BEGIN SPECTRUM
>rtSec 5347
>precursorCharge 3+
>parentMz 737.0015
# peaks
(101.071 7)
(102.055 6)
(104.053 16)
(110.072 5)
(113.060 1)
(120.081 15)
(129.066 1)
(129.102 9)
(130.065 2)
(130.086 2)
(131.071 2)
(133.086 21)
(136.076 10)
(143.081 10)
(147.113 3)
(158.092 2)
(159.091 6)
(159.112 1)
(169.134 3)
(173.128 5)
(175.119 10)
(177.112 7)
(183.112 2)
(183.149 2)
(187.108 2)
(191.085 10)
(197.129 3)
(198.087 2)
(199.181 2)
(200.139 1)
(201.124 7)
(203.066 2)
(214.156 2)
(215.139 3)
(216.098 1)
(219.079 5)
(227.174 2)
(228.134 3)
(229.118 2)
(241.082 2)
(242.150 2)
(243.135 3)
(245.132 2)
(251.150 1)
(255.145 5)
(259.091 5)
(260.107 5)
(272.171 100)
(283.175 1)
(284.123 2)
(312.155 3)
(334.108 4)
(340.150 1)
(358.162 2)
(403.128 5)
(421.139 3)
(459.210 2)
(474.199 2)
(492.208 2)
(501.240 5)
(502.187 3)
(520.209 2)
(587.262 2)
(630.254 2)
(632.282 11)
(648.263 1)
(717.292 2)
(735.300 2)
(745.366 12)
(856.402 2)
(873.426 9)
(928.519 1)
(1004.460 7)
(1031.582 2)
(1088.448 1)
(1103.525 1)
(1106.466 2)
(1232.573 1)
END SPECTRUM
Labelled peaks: 101.071 -> Imm-Q, 102.055 -> Imm-E, 104.053 -> Imm-M, 158.092 -> y1-NH3, 159.112 -> internal-SV-CO, 173.128 -> internal-SI-CO, 175.119 -> y1, 183.112 -> internal-SI-H2O, 187.108 -> internal-SV, 191.085 -> a2, 198.087 -> internal-QS-H2O, 200.139 -> internal-VQ-CO, 201.124 -> internal-SI, 203.066 -> internal-DS, 214.156 -> internal-QL-CO, 215.139 -> internal-IE-CO, 216.098 -> internal-QS, 219.079 -> b2, 228.134 -> internal-VQ, 229.118 -> internal-EV, 241.082 -> internal-EE-H2O, 242.150 -> internal-QL, 243.135 -> internal-IE, 245.132 -> internal-LM, 255.145 -> y2-NH3, 259.091 -> internal-EE, 260.107 -> internal-MQ, 272.171 -> y2, 334.108 -> b3, 340.150 -> internal-EEV-H2O, 358.162 -> internal-EEV, 403.128 -> b4-H2O, 421.139 -> b4, 459.210 -> internal-SIEE, 474.199 -> internal-LMND, 501.240 -> y4, 520.209 -> b5, 630.254 -> b6-H2O, 632.282 -> y5, 648.263 -> b6, 717.292 -> b7-H2O, 735.300 -> b7, 745.366 -> y6, 856.402 -> y7-NH3, 873.426 -> y7, 1004.460 -> y8, 1088.448 -> b10-H2O, 1103.525 -> y9, 1106.466 -> b10, 1232.573 -> y10
Interpretation: SMDSVQSIEEVMQLMNDPR - high, 99%
PTMs: none | Theoretical neutral mass: 2207.9861 Da | Precursor mass error: -1.5 ppm | Backbone bonds with an ion: 15 of 18 | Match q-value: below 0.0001 | Source protein: Discs large 5, isoform A (Dlg5, Q9VKG8) | Protein positions: 578-596 | Organism: Drosophila melanogaster | Precursor neutral mass: 2207.983 Da | Stretches of unproven order: S1-M2, I8-E9, N16-D17

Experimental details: Biological source: Drosophila melanogaster. The digest was prepared with trypsin. Acquisition: HCD on Q Exactive.